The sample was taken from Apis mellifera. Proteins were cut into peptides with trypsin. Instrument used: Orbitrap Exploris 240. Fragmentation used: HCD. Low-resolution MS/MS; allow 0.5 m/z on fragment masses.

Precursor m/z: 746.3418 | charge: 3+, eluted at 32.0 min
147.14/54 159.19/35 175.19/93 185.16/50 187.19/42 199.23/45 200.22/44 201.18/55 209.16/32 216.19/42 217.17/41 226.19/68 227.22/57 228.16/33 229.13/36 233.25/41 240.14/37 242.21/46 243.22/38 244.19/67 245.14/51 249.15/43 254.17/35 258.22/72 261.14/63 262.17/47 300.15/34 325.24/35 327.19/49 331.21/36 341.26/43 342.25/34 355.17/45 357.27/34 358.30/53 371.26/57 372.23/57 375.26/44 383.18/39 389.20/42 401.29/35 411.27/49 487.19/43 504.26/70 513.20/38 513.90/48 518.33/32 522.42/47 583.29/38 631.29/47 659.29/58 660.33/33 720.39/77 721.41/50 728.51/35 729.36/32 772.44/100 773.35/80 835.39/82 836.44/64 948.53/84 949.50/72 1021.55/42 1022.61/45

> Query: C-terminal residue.
Arginine, R.

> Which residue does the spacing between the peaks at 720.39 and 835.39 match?
The gap comes to 115.00. The residue that fits is aspartate (D), residue mass 115.03.

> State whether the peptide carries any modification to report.
Yes. To report: cyclisation to pyroglutamate on the N-terminus.

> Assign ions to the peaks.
{"175.19": "y1", "375.26": "y3", "504.26": "y4", "720.39": "y6", "835.39": "y7", "948.53": "y8", "249.15": "b2", "659.29": "b6", "772.44": "b7", "522.42": "b10++", "660.33": "b6 M+1"}

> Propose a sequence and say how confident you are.
(pyro)-QHGESHLPSSFVLDTDEAER
P(correct): 0.99

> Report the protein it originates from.
Papilin isoform X2 (LOC413021, A0A7M7GU10), residues 41 to 60.

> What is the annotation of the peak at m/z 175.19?
Ion y1 is the peak at m/z 175.19: the last residue (R), charge 1+.

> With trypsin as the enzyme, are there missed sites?
No missed sites.